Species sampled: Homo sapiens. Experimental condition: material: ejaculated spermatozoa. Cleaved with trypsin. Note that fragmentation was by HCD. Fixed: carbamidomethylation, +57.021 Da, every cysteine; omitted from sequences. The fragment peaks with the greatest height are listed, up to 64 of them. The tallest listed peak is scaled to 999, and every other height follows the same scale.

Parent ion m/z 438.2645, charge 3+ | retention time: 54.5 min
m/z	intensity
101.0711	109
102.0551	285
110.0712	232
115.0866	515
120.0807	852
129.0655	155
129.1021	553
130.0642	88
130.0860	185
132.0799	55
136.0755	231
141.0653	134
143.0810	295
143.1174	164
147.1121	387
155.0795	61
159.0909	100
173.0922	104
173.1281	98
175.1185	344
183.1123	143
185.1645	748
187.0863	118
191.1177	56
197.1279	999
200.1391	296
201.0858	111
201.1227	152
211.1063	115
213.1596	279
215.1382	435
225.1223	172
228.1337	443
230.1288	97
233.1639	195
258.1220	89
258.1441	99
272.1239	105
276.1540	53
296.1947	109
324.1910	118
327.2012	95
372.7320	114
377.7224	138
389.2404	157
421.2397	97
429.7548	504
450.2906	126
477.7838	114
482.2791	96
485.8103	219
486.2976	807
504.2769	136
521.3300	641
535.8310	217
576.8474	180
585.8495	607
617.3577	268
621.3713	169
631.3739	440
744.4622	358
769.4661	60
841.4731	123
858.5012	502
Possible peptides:
1) ELVLNINKLEK - 99%
Modified residues: none
Elemental formula: C59H105N15O18
Calculated monoisotopic mass: 1311.7762 Da
Precursor mass error: -3.4 ppm
Intensity explained: 36%
Backbone bonds with an ion: 8 of 10
From protein: Leucine-rich repeat transmembrane protein CCDC168 (CCDC168, Q8NDH2)
Species: Homo sapiens
Fragment annotation: a1 (102.0551), y1-H2O (129.1021), y1-NH3 (130.0860), y1 (147.1121), a2 (215.1382), b2-H2O (225.1223), y2-H2O (258.1441), y2 (276.1540), b3-H2O (324.1910), internal VLN (327.2012), y6^2+ (372.7320), y3 (389.2404), y7-NH3^2+ (421.2397), y7^2+ (429.7548), y8-NH3^2+ (477.7838), y8^2+ (486.2976), y9^2+ (535.8310), y5 (631.3739), y6 (744.4622), y7-NH3 (841.4731), y7 (858.5012)